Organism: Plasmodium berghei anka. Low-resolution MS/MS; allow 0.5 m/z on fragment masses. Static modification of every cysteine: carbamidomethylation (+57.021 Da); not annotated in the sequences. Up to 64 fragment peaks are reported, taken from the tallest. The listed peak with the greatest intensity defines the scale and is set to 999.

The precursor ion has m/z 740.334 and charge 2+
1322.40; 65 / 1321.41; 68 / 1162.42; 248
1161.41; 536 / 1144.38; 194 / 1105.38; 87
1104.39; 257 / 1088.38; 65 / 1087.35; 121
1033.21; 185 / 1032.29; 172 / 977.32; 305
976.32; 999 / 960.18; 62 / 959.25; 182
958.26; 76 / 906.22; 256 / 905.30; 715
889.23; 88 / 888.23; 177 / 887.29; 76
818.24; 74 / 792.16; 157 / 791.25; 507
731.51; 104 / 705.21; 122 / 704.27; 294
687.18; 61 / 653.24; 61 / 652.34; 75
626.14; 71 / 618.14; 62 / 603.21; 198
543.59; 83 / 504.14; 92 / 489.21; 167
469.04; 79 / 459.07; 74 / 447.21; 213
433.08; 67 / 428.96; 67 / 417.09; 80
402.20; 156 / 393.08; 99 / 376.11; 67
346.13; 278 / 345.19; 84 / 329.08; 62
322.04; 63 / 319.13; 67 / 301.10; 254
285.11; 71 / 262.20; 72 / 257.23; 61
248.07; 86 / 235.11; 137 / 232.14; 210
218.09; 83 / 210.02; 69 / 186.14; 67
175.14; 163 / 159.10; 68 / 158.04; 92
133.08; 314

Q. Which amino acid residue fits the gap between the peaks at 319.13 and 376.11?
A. It works out to 56.98, which fits glycine (G) (residue mass 57.02).

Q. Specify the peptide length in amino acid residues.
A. It has 15 residues.

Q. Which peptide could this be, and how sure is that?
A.
  ASCGQANSTNSGLGR (prob. 99%)

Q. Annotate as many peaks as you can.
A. 158.04 [y1-NH3] | 175.14 [y1] | 232.14 [y2] | 301.10 [b3-H2O] | 319.13 [b3] | 345.19 [y3] | 376.11 [b4] | 402.20 [y4] | 489.21 [y5] | 504.14 [b5] | 603.21 [y6] | 652.34 [y13-H2O^2] | 687.18 [y7-NH3] | 704.27 [y7] | 705.21 [y7 iso1] | 731.51 [p-H2O^2] | 791.25 [y8] | 792.16 [y8 iso1] | 887.29 [y9-H2O] | 888.23 [y9-NH3] | 889.23 [y9-NH3 iso1] | 905.30 [y9] | 906.22 [y9 iso1] | 976.32 [y10] | 977.32 [y10 iso1] | 1087.35 [y11-NH3] | 1088.38 [y11-NH3 iso1] | 1104.39 [y11] | 1105.38 [y11 iso1] | 1144.38 [y12-NH3] | 1161.41 [y12] | 1162.42 [y12 iso1] | 1321.41 [y13] | 1322.40 [y13 iso1]

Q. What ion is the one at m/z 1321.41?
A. For m/z 1321.41, the assignment is y13: the last 13 residues (CGQANSTNSGLGR), charge 1+.

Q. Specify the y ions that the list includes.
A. y1, y2, y3, y4, y5, y6, y7, y8, y9, y10, y11, y12 and y13.